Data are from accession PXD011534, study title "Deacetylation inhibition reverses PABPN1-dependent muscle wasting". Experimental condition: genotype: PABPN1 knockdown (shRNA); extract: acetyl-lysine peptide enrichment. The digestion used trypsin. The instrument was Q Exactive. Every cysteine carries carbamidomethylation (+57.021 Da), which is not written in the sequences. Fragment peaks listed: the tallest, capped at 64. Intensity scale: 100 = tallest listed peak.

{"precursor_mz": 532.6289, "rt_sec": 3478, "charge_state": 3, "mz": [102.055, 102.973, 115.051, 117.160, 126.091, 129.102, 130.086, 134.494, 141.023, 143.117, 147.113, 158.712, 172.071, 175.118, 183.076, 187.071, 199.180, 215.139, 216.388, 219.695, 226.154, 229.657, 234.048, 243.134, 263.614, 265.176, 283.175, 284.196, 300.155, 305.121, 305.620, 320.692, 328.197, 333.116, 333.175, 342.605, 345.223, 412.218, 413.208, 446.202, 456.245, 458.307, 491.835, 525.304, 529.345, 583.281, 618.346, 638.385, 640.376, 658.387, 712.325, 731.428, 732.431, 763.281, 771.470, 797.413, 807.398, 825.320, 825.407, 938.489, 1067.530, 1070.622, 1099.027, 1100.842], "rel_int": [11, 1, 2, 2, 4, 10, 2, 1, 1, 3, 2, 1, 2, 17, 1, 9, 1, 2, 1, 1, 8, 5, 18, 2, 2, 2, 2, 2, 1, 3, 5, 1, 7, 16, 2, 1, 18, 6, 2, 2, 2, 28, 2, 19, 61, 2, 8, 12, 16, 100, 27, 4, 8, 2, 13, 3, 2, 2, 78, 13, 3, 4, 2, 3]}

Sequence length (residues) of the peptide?
Number of residues: 15.

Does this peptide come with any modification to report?
Yes. To be listed: acetylation on K14.

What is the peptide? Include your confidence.
1. GGGEPKGELLEAIK(+42.01)R (prob. 99%)

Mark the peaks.
E immonium = 102.055, b2 = 115.051, K(ac)-NH3 immonium = 126.091, K(ac) immonium = 143.117, b3 = 172.071, y1 = 175.118, int GE = 187.071, int EL-CO = 215.139, int PK = 226.154, y3++ = 229.657, int EL = 243.134, y4++ = 265.176, int PKG = 283.175, int IK(+42.01) = 284.196, int GEL = 300.155, y5-H2O++ = 320.692, y2-NH3 = 328.197, y2 = 345.223, int GEPK = 412.218, b9++ = 413.208, y3 = 458.307, int PKGEL = 525.304, y4 = 529.345, b7 = 583.281, int PKGELL = 638.385, y5-H2O = 640.376, y5 = 658.387, b8 = 712.325, y6 = 771.470, a9 = 797.413, b9-H2O = 807.398, b9 = 825.407, b10 = 938.489, b11 = 1067.530, y9 = 1070.622

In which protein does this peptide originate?
Superoxide dismutase [Mn], mitochondrial (Sod2, P09671), residues 109 to 123.